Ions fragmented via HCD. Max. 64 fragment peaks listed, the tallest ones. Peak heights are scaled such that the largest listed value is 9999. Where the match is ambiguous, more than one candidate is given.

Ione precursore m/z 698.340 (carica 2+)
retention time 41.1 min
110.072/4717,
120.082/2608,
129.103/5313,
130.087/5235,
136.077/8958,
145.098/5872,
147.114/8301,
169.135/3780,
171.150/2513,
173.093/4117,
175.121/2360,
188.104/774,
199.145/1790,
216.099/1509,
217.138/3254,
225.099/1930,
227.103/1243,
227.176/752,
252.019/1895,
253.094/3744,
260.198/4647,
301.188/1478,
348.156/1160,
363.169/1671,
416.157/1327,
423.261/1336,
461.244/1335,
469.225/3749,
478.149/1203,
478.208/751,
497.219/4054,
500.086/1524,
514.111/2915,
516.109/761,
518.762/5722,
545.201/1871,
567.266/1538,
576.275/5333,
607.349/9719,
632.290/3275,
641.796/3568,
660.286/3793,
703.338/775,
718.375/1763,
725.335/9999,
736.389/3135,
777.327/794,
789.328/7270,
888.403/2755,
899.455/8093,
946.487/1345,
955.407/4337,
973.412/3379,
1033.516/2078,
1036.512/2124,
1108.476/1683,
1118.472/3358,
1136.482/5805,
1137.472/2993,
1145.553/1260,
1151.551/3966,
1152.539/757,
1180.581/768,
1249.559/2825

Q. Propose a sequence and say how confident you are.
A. LMDHYEPSYIK
Match probability: 99%
Could also be: none

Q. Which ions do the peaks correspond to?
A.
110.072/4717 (immonium H),
120.082/2608 (n/a),
129.103/5313 (y1-H2O),
130.087/5235 (y1-NH3),
136.077/8958 (immonium Y),
145.098/5872 (n/a),
147.114/8301 (y1),
169.135/3780 (n/a),
171.150/2513 (n/a),
173.093/4117 (n/a),
175.121/2360 (n/a),
188.104/774 (n/a),
199.145/1790 (n/a),
216.099/1509 (n/a),
217.138/3254 (a2),
225.099/1930 (int DH-CO),
227.103/1243 (int EP),
227.176/752 (n/a),
252.019/1895 (n/a),
253.094/3744 (int DH),
260.198/4647 (y2),
301.188/1478 (n/a),
348.156/1160 (int PSY),
363.169/1671 (n/a),
416.157/1327 (int DHY),
423.261/1336 (y3),
461.244/1335 (int PSYI),
469.225/3749 (a4),
478.149/1203 (n/a),
478.208/751 (b8-H2O++),
497.219/4054 (b4),
500.086/1524 (n/a),
514.111/2915 (n/a),
516.109/761 (n/a),
518.762/5722 (y8++),
545.201/1871 (int DHYE),
567.266/1538 (y9-H2O++),
576.275/5333 (y9++),
607.349/9719 (y5),
632.290/3275 (a5),
641.796/3568 (y10++),
660.286/3793 (b5),
703.338/775 (n/a),
718.375/1763 (y6-H2O),
725.335/9999 (n/a),
736.389/3135 (y6),
777.327/794 (n/a),
789.328/7270 (b6),
888.403/2755 (n/a),
899.455/8093 (y7),
946.487/1345 (n/a),
955.407/4337 (b8-H2O),
973.412/3379 (b8),
1033.516/2078 (n/a),
1036.512/2124 (y8),
1108.476/1683 (a9),
1118.472/3358 (b9-H2O),
1136.482/5805 (b9),
1137.472/2993 (n/a),
1145.553/1260 (n/a),
1151.551/3966 (y9),
1152.539/757 (n/a),
1180.581/768 (n/a),
1249.559/2825 (b10)

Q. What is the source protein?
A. Leucine-rich repeats and immunoglobulin-like domains protein 3 (LRIG3, Q6UXM1), residues 956 to 966.

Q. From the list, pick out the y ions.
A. y1, y2, y3, y5, y6, y7, y8, y9 and y10.

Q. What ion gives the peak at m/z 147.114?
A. The peak at m/z 147.114 belongs to y1, i.e. the last residue (K), charge 1+.